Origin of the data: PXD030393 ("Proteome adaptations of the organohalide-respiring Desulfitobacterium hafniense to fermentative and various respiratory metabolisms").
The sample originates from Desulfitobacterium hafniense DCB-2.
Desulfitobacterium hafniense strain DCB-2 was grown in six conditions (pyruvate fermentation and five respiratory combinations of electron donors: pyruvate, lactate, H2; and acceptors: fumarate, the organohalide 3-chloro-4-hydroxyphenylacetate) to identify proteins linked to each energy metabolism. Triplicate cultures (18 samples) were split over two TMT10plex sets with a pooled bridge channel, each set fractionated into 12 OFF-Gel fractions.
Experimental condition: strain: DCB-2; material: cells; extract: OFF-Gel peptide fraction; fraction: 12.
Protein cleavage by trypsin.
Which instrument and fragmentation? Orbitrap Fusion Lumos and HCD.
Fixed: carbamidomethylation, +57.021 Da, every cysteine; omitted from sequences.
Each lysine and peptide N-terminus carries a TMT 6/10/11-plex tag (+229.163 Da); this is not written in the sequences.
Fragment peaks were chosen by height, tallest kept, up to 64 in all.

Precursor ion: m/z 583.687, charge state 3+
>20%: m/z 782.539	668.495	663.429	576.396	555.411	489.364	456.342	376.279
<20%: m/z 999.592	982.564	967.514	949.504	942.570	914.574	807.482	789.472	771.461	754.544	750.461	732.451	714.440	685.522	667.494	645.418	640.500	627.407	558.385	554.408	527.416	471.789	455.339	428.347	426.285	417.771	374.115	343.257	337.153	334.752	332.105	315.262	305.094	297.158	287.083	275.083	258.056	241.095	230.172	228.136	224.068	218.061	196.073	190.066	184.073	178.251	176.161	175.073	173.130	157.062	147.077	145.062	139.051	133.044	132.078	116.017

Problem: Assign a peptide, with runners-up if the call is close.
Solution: ILVINCGSSSLK, firm

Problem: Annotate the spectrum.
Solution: 376.28 y1, 489.36 y2, 576.40 y3, 663.43 y4, 750.46 y5, 807.48 y6, 967.51 y7, 343.26 b1, 456.34 b2, 555.41 b3, 668.50 b4, 782.54 b5, 942.57 b6, 999.59 b7, 558.39 y3-H2O, 645.42 y4-H2O, 732.45 y5-H2O, 789.47 y6-H2O, 949.50 y7-H2O, 982.56 b7-NH3, 315.26 a1, 428.35 a2, 527.42 a3, 640.50 a4, 754.54 a5, 914.57 a6, 145.06 internal GS, 147.08 internal SS-CO, 157.06 internal SS-H2O, 175.07 internal SS, 190.07 internal CG-CO, 218.06 internal CG, 228.14 internal IN, 275.08 internal NC, 287.08 internal CGS-H2O, 305.09 internal CGS, 332.11 internal NCG, 133.04 immonium C(cam), 230.17 intact tag

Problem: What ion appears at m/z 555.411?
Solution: m/z 555.411 is b3: the first 3 residues (ILV), charge 1+.